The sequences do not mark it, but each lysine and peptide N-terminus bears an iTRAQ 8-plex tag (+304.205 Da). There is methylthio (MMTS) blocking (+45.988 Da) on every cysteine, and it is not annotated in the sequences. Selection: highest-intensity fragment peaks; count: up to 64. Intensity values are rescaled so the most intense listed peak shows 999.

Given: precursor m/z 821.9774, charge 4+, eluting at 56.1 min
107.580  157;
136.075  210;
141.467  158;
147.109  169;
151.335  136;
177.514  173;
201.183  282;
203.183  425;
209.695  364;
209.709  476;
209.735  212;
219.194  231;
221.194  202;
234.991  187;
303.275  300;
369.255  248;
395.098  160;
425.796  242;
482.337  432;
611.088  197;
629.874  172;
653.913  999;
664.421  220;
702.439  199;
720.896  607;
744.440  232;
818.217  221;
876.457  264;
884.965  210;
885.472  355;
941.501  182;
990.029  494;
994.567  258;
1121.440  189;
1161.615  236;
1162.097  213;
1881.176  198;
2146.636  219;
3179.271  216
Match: KLIGATNPLQAEPGTIRGDLAVQTGR, probable
Mods: only the fixed ones; Elemental formula: C129[13C]14H246N42[15N]2O43; Precursor mass error: -0.6 ppm; Share of listed intensity explained: 44%; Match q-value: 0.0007
Fragment assignments: 369.255 = b1^2+; 425.796 = b2^2+; 482.337 = b3^2+; 653.913 = b7^2+; 702.439 = b8^2+; 720.896 = y14^2+; 744.440 = y7; 876.457 = y17-NH3^2+; 884.965 = y17^2+; 885.472 = y17^2+ isotope; 941.501 = y18^2+; 990.029 = y19^2+; 1161.615 = y23^2+

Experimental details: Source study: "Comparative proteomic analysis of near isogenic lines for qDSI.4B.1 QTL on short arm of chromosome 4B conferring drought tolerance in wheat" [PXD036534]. Sample source (organism): Triticum aestivum. The protease here was trypsin. Spectra from Q Exactive HF.